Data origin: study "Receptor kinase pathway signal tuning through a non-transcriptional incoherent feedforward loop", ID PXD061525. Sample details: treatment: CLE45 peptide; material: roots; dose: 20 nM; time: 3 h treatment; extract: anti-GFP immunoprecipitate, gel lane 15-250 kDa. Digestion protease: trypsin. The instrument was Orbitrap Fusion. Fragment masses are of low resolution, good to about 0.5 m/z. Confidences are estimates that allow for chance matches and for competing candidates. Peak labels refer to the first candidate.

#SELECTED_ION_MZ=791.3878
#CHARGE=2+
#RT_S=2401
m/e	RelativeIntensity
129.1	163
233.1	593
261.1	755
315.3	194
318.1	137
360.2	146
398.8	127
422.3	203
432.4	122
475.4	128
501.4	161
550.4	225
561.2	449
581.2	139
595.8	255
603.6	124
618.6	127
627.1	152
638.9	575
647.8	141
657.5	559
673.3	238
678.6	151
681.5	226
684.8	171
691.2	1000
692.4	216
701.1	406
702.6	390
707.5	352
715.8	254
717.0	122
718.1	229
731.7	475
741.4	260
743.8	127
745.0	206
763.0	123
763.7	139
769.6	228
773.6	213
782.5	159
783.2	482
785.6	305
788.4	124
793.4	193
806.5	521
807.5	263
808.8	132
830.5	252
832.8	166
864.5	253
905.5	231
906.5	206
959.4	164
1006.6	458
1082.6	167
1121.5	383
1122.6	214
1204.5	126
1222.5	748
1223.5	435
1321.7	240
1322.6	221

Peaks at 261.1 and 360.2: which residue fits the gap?
The match is valine (V): gap 99.1, residue mass 99.1.

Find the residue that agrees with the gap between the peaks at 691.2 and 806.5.
Delta = 115.3; match: aspartate (D) (residue mass 115.0).

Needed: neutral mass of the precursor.
1580.761 Da, the result of (m/z minus 1.00728) times 2.

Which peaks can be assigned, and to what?
y1-H2O at 129.1 | a2 at 233.1 | b2 at 261.1 | y3-NH3 at 318.1 | b3 at 360.2 | y4 at 422.3 | y11++ at 561.2 | y7-H2O at 673.3 | y7 at 691.2 | y14++ at 718.1 | parent-H2O++ at 782.5 | parent-NH3++ at 783.2 | y8-H2O at 788.4 | y8 at 806.5 | y8 isotope at 807.5 | y9 at 905.5 | y10 at 1006.6 | y11 at 1121.5 | y11 isotope at 1122.6 | y12-H2O at 1204.5 | y12 at 1222.5 | y12 isotope at 1223.5 | y13 at 1321.7 | y13 isotope at 1322.6

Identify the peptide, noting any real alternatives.
FLVTDTVDGPDSTSK (confidence 0.99)

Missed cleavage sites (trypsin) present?
No missed sites.

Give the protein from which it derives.
TRUD domain-containing protein (AN1_LOCUS11774, A0A654F5B2), residues 170 to 184; number of other genes with the same peptide: 3.

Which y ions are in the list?
y4, y7, y8, y9, y10, y11, y12, y13 and y14.